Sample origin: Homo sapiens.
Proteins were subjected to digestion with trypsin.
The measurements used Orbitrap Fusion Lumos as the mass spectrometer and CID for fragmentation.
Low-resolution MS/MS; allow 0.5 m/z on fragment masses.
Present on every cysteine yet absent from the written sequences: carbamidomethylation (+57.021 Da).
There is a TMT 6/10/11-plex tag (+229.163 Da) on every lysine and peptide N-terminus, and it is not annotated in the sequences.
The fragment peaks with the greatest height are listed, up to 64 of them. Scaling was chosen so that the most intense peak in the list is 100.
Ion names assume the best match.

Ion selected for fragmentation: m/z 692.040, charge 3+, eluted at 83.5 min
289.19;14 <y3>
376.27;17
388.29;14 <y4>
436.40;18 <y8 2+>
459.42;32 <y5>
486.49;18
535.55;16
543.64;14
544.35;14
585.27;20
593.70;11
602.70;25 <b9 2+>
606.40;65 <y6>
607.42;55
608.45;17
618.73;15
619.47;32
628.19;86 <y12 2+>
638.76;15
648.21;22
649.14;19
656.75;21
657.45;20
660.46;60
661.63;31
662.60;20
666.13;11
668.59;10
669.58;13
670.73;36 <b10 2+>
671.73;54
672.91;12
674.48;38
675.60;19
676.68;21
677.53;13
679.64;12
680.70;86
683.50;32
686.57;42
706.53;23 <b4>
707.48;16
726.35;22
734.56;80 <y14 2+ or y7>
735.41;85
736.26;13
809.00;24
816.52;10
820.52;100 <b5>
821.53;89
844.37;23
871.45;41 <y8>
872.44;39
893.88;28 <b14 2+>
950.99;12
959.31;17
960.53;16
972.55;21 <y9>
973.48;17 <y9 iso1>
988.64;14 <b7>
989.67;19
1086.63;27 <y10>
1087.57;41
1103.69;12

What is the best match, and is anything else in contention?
{"TIYVNPANTHQFAVGGR": 0.99}

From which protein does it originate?
DDB1- and CUL4-associated factor 8 (DCAF8, Q5TAQ9), residues 336 to 352.

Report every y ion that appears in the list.
y3, y4, y5, y6, y8, y9, y10 and y12.